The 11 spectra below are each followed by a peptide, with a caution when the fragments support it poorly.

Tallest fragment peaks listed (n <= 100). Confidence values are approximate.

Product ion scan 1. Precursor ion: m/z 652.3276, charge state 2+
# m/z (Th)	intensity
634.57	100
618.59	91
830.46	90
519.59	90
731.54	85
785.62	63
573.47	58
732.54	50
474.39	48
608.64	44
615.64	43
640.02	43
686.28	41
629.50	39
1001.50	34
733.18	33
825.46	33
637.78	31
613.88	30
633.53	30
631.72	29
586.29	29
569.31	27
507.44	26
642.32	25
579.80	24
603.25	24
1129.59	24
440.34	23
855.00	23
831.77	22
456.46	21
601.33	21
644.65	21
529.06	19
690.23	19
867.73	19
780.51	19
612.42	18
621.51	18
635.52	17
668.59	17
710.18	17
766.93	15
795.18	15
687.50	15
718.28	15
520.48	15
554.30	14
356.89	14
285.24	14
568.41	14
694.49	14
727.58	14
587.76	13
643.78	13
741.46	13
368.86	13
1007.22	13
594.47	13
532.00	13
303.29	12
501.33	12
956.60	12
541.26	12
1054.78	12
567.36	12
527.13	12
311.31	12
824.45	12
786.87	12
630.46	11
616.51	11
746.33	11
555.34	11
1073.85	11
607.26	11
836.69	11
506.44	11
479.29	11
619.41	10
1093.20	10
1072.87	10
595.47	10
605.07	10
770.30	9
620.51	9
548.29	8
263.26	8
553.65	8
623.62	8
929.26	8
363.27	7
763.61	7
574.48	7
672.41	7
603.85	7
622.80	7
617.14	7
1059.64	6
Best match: N(deam)GSDVVLVDTAGR
ID confidence: 0.99
Modified residues: deamidation on N1
Cleavages seen: 6 of 12
Peaks accounted for: 303.29 (y3), 456.46 (b5-H2O), 474.39 (b5), 519.59 (y5), 520.48 (y5 13C), 573.47 (b6), 574.48 (b6 13C), 618.59 (y6), 619.41 (y6 13C), 643.78 (p-H2O(2+)), 668.59 (b7-H2O), 731.54 (y7), 732.54 (y7 13C), 785.62 (b8), 830.46 (y8), 1001.50 (b10), 1054.78 (b11-H2O), 1129.59 (b12)

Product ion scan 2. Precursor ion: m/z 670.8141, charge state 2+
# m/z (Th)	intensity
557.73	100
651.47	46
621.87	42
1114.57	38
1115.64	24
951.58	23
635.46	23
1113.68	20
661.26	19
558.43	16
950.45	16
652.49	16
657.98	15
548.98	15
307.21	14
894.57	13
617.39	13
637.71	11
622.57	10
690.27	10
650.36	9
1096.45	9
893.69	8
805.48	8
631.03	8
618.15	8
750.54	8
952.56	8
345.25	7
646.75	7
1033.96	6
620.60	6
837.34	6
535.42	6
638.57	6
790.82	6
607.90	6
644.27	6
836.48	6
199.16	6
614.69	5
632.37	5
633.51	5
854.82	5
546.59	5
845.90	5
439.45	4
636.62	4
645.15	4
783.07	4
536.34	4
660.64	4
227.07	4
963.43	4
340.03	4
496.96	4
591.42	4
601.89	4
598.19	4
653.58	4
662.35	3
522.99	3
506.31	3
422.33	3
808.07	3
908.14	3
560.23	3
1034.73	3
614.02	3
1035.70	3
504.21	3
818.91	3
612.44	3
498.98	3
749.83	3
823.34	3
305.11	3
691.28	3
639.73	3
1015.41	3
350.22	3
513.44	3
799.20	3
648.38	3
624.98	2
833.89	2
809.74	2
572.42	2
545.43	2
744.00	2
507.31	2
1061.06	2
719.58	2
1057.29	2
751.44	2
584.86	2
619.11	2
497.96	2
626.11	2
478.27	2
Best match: IIYGGSVN(deam)GGN(deam)C(cam)K
ID confidence: 0.99
Modified residues: deamidation on N8, deamidation on N11 and carbamidomethylation on C12
Cleavages seen: 8 of 12
Taxon: Arabidopsis thaliana
Peaks accounted for: 307.21 (y2), 422.33 (y3), 548.98 (y11-H2O(2+)), 557.73 (y11(2+)), 591.42 (b6), 651.47 (y6), 652.49 (y6 13C), 690.27 (b7), 691.28 (b7 13C), 750.54 (y7), 751.44 (y7 13C), 805.48 (b8), 894.57 (y9), 951.58 (y10), 952.56 (y10 13C), 1114.57 (y11), 1115.64 (y11 13C)

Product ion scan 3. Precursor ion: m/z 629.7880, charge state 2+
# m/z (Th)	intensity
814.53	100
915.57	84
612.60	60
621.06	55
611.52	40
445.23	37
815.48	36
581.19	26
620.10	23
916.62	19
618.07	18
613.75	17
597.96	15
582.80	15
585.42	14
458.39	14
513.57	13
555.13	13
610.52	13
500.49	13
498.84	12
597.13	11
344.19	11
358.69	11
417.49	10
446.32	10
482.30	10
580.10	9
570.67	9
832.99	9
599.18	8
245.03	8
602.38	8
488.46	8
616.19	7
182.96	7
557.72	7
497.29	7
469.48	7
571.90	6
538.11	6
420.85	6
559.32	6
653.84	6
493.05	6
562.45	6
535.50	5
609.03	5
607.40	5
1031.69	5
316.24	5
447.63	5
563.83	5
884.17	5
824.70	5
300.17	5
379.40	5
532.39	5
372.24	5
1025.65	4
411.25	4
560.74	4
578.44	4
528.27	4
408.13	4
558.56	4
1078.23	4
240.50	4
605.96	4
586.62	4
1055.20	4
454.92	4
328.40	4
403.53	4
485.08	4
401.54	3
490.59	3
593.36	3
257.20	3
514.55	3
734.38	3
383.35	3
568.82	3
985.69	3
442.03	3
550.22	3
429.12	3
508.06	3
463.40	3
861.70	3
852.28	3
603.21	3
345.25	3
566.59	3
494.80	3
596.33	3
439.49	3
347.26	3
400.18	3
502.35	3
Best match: N(deam)EVTPYLVS(ph)R
ID confidence: 0.35
Not ruled out: FPVTNGS(ph)KDLT (0.05); none of these (0.60)
Peaks accounted for for the first candidate: 245.03 (b2), 316.24 (a3), 344.19 (b3), 445.23 (b4), 446.32 (b4 13C), 458.39 (y7(2+)), 498.84 (y8-H2O(2+)), 581.19 (p-H3PO4(2+)), 621.06 (p-H2O(2+)), 814.53 (y6), 815.48 (y6 13C), 915.57 (y7)

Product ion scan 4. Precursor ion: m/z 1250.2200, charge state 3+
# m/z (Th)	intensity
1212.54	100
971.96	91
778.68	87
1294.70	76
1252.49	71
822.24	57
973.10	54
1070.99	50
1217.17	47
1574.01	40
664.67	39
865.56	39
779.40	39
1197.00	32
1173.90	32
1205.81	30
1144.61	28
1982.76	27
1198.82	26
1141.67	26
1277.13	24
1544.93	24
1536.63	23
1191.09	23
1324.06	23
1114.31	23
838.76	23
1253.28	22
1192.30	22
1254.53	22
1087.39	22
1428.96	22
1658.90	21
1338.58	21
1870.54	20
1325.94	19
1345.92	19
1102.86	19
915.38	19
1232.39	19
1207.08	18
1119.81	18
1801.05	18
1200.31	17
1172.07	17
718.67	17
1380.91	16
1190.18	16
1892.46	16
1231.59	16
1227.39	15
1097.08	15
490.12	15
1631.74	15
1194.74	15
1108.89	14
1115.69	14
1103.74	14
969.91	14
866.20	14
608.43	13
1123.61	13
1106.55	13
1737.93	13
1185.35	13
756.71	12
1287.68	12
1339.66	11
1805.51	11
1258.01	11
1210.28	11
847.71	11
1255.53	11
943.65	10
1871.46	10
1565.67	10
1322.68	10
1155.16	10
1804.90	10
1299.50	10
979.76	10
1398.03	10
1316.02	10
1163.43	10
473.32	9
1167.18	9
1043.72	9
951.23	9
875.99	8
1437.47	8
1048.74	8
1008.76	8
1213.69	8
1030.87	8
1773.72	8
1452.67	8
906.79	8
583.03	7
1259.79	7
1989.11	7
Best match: (ac)-ASDSSLGNTNDGPPS(ph)PGENVSSPIEN(deam)TYSSPAALHR
ID confidence: 0.25
Not ruled out: (ac)-ASDSSLGN(deam)TNDGPPS(ph)PGENVSSPIENTYSSPAALHR (0.25); (ac)-ASDSSLGNTN(deam)DGPPS(ph)PGENVSSPIENTYSSPAALHR (0.25); (ac)-ASDSSLGNTNDGPPS(ph)PGEN(deam)VSSPIENTYSSPAALHR (0.20)
Taxon: Arabidopsis thaliana
Peaks accounted for for the first candidate: 490.12 (b5), 664.67 (y6), 866.20 (y16(2+)), 1030.87 (y29(3+)), 1087.39 (b11-NH3 or y31(3+)), 1114.31 (y21(2+)), 1212.54 (y35(3+)), 1294.70 (y24(2+)), 1324.06 (b26(2+)), 1338.58 (b14-NH3), 1339.66 (b14-NH3 13C), 1380.91 (y26(2+)), 1574.01 (y30(2+)), 1805.51 (b18)

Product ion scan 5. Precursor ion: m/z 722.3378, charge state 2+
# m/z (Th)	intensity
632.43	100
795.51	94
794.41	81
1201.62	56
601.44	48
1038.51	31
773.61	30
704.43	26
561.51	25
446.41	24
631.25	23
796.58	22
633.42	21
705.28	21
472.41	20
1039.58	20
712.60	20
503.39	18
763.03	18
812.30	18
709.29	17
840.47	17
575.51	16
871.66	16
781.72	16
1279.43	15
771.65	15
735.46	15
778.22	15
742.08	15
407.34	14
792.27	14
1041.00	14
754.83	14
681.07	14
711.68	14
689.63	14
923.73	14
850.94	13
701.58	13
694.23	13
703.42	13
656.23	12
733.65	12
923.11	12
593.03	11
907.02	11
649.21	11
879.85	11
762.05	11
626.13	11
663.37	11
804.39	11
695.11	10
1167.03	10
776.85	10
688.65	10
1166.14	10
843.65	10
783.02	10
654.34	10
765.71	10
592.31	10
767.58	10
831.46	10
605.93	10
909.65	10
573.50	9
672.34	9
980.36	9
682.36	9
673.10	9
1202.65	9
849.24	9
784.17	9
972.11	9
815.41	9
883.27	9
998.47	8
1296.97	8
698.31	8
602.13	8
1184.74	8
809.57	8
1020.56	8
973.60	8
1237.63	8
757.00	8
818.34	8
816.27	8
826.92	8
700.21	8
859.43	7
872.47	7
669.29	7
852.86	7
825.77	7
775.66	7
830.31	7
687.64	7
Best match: Q(deam)IYDQYGEEGLK
ID confidence: 0.85
Not ruled out: EIYDQYGEDALK (0.15)
Modified residues: deamidation on Q1
Cleavages seen: 7 of 11
Peaks accounted for for the first candidate: 446.41 (y4), 503.39 (b4-H2O), 575.51 (y5), 601.44 (y10(2+)), 632.43 (y6), 633.42 (y6 13C), 794.41 (b6-H2O), 795.51 (y7), 796.58 (y7 13C), 812.30 (b6), 923.73 (y8), 998.47 (b8), 1038.51 (y9), 1039.58 (y9 13C), 1201.62 (y10), 1202.65 (y10 13C)

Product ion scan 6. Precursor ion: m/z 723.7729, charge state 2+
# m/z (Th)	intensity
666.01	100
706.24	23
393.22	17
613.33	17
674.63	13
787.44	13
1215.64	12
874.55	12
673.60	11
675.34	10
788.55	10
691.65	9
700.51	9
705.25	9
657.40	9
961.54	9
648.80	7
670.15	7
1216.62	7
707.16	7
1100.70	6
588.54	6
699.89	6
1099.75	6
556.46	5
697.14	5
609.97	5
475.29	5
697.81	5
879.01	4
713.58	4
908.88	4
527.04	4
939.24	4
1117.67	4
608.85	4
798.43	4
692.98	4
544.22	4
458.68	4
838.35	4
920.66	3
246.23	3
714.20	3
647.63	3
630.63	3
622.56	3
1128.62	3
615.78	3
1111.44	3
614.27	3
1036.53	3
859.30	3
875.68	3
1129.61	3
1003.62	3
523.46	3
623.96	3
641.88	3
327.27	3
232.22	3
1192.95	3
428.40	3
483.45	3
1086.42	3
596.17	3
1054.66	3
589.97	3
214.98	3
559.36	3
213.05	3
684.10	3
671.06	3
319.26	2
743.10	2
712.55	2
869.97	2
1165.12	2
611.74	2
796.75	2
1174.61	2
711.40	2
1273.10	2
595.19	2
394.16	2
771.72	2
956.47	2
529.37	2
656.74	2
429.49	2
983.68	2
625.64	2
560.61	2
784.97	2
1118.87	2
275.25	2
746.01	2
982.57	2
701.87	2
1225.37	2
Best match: AC(cam)SS(ph)SSSSGYFAR
ID confidence: 0.75
Not ruled out: AC(cam)S(ph)SSSSSGYFAR (0.15); AC(cam)SSS(ph)SSSGYFAR (0.10)
Taxon: Arabidopsis thaliana
Peaks accounted for for the first candidate: 232.22 (b2), 246.23 (y2), 319.26 (b3), 393.22 (y3), 394.16 (y3 13C), 475.29 (b5-H3PO4), 556.46 (y4), 613.33 (y5), 614.27 (y5 13C), 674.63 (p-H3PO4(2+)), 700.51 (y6), 787.44 (y7), 874.55 (y8), 875.68 (y8 13C), 956.47 (b10-H3PO4), 961.54 (y9), 1117.67 (y11-H3PO4), 1118.87 (y11-H3PO4 13C), 1128.62 (y10), 1129.61 (y10 13C), 1174.61 (b12-H3PO4), 1215.64 (y11), 1216.62 (y11 13C)

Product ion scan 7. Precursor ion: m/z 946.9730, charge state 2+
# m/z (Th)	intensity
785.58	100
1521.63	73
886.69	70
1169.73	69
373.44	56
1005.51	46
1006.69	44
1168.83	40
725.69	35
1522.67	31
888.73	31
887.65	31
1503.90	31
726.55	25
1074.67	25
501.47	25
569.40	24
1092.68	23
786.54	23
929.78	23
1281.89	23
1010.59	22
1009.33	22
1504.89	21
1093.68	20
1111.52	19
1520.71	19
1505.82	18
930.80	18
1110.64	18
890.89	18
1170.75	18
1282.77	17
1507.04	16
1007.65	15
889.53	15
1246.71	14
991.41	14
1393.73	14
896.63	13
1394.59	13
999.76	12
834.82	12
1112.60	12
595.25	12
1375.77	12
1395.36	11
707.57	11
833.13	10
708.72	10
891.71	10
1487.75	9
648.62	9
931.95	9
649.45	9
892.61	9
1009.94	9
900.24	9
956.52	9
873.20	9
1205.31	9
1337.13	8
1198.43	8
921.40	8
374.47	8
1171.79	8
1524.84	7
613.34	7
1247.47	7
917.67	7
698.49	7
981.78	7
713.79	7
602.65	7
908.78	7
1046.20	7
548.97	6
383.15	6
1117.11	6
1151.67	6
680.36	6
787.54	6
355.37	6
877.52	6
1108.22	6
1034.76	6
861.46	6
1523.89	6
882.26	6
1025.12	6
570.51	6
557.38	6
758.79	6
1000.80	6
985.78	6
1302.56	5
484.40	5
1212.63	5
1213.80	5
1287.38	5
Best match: N(deam)GVVQLIYNN(deam)QFQPEK
ID confidence: 0.40
Not ruled out: N(deam)GVVQLIYN(deam)NQFQPEK (0.35); N(deam)GVVQLIYNNQ(deam)FQPEK (0.10); NGVVQ(deam)LIYNN(deam)QFQPEK (0.05)
Taxon: Arabidopsis thaliana
Peaks accounted for for the first candidate: 355.37 (y3-H2O), 373.44 (y3), 374.47 (y3 13C), 484.40 (y4-NH3), 501.47 (y4), 648.62 (y5), 707.57 (b7-H2O), 725.69 (b7), 888.73 (b8), 985.78 (b9-NH3), 1005.51 (y8), 1151.67 (y9-NH3), 1168.83 (y9), 1281.89 (y10), 1282.77 (y10 13C), 1503.90 (b13-NH3), 1504.89 (b13-NH3 13C)

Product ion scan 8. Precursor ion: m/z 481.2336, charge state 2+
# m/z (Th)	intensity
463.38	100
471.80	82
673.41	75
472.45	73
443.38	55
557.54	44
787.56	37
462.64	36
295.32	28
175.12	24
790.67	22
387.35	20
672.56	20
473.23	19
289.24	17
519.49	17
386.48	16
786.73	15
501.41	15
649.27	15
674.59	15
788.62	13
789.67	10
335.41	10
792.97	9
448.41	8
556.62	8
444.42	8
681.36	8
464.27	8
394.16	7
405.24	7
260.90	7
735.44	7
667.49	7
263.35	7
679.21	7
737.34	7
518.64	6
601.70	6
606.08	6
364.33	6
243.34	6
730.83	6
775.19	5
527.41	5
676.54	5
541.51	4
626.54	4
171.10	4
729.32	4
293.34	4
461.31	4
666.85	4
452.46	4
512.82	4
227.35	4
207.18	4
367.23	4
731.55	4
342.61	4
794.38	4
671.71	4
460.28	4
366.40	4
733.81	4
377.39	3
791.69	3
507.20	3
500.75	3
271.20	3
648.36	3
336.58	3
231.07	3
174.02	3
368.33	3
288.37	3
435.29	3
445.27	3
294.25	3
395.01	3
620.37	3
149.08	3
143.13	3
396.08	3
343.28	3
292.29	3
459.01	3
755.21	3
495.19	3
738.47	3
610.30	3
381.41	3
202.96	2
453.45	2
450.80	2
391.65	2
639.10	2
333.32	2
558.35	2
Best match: (ac)-KQ(deam)SVAN(deam)N(deam)R
ID confidence: 0.40
Not ruled out: none of these (0.60)
Peaks accounted for: 175.12 (y1), 387.35 (b3), 471.80 (p-H2O(2+)), 557.54 (b5), 672.56 (b6), 787.56 (b7), 788.62 (b7 13C)

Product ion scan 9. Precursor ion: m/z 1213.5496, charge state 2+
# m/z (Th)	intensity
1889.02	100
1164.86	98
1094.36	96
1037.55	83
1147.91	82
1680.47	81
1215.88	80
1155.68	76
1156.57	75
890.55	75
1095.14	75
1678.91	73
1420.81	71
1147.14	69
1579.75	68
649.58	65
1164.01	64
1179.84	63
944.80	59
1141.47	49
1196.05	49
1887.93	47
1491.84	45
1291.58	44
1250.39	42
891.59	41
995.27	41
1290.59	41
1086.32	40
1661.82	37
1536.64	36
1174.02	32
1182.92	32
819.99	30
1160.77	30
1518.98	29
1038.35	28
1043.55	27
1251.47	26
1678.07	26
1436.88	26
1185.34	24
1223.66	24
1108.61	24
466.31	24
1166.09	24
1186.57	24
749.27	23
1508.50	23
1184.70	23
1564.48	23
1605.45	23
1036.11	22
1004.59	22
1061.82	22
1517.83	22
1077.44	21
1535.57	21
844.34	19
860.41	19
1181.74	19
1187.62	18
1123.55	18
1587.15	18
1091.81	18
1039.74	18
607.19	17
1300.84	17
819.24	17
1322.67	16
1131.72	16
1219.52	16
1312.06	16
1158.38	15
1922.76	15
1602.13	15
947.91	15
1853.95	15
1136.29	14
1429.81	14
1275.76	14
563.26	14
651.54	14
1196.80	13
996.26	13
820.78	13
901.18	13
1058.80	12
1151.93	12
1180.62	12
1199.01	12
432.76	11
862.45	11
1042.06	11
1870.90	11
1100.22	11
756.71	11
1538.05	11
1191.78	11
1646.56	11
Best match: S(ph)APTTPINQNAAAAFAAVSEEER isolated at M+1
ID confidence: 0.70
Not ruled out: S(ph)APTTPINQN(deam)AAAAFAAVSEEER (0.15); none of these (0.15)
Taxon: Arabidopsis thaliana
Peaks accounted for for the first candidate: 607.19 (a6), 649.58 (y5), 819.24 (y7), 844.34 (b8-H2O), 862.45 (b8), 890.55 (y8), 891.59 (y8 13C), 944.80 (y18(2+)), 995.27 (y19(2+)), 1037.55 (y9), 1094.36 (y21(2+)), 1108.61 (y10), 1164.01 (p-H3PO4(2+)), 1179.84 (y11), 1250.39 (y12), 1251.47 (y12 13C), 1290.59 (b14-H3PO4), 1517.83 (b15-H2O), 1579.75 (b17-H3PO4), 1678.07 (y16 or b17), 1678.91 (b18-H3PO4), 1870.90 (y18-NH3), 1887.93 (y18)

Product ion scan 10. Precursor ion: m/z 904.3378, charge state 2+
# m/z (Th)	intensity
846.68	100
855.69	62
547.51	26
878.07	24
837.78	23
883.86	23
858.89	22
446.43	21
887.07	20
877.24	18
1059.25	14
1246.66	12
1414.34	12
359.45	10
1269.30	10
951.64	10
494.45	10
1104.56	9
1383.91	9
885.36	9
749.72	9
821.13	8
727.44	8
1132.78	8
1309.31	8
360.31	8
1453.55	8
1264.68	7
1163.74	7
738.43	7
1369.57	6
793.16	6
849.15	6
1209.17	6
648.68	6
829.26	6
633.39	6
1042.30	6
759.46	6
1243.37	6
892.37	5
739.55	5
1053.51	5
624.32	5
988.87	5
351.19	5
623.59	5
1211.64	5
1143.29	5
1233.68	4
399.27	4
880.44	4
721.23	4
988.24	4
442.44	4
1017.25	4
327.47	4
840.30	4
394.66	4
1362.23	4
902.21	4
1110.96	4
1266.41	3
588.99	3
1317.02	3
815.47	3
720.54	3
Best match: C(cam)PS(ph)DSETSDTTTSPSR
ID confidence: 0.45
Not ruled out: C(cam)PSDS(ph)ETSDTTTSPSR (0.30); C(cam)PSDSET(ph)SDTTTSPSR (0.15); C(cam)PSDSETS(ph)DTTTSPSR (0.05)
Taxon: Arabidopsis thaliana
Peaks accounted for for the first candidate: 359.45 (y3), 442.44 (b4-H3PO4), 446.43 (y4), 547.51 (y5), 738.43 (b6-H2O), 749.72 (y7), 759.46 (b7-H3PO4), 846.68 (b8-H3PO4 or y8-H2O), 855.69 (p-H3PO4(2+)), 951.64 (y9), 1233.68 (a11), 1264.68 (b12-H3PO4), 1383.91 (y13)

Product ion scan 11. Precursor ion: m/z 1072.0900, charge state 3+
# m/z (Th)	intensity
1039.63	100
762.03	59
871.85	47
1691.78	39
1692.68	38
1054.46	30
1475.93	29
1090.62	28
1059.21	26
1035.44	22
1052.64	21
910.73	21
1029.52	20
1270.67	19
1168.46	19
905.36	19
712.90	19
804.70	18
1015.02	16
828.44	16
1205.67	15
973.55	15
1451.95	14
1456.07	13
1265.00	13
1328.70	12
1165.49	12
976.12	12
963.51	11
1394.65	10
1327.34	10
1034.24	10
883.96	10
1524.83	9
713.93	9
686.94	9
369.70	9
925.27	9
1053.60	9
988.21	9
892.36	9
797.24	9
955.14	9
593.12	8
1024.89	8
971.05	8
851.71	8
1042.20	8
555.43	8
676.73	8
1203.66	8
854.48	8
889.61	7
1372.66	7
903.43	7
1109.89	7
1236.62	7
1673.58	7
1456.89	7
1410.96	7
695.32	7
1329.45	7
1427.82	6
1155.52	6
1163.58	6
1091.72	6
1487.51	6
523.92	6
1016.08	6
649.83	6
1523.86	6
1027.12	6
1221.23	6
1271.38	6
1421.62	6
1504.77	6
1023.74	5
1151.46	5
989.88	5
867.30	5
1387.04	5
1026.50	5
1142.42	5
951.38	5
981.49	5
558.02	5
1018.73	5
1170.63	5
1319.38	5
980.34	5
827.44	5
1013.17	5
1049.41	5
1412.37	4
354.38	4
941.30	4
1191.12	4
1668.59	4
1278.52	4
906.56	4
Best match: GGEQADEGKS(ph)EPEQ(deam)PASAEAMETENPAEGST
ID confidence: 0.80
Not ruled out: GGEQ(deam)ADEGKS(ph)EPEQPASAEAMETENPAEGST (0.05); GGEQADEGKS(ph)EPEQPASAEAMETEN(deam)PAEGST (0.05)
Taxon: Arabidopsis thaliana
Peaks accounted for for the first candidate: 762.03 (b15-H3PO4(2+)), 854.48 (b9-H2O), 905.36 (y9), 906.56 (y9 13C), 925.27 (b18(2+)), 989.88 (b19(2+)), 1034.24 (y10), 1039.63 (p-H3PO4(3+)), 1042.20 (b21-H3PO4(2+)), 1151.46 (b11-NH3), 1155.52 (b22(2+)), 1165.49 (y11), 1168.46 (b11), 1236.62 (y12), 1265.00 (y24(2+)), 1270.67 (b24(2+)), 1278.52 (b25-H3PO4(2+)), 1327.34 (b26-H3PO4(2+) or b25(2+)), 1394.65 (b13), 1456.07 (b29-H3PO4(2+)), 1504.77 (b29(2+)), 1691.78 (y17 or b16)

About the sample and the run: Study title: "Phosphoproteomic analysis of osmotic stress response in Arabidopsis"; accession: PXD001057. The sample under study is from Arabidopsis thaliana. The study identifies Arabidopsis proteins whose phosphorylation changes quickly after hyperosmotic stress (5 min of 0.3 M mannitol). Discovery runs used reciprocal 15N metabolic labeling, each run mixing a treated and a control sample. SCX fractions of the soluble fraction were TiO2-enriched and analysed on an LTQ Orbitrap; targeted SRM validation was done separately. Which instrument? LTQ Orbitrap. The fragment scans are low resolution (about ±0.5 m/z).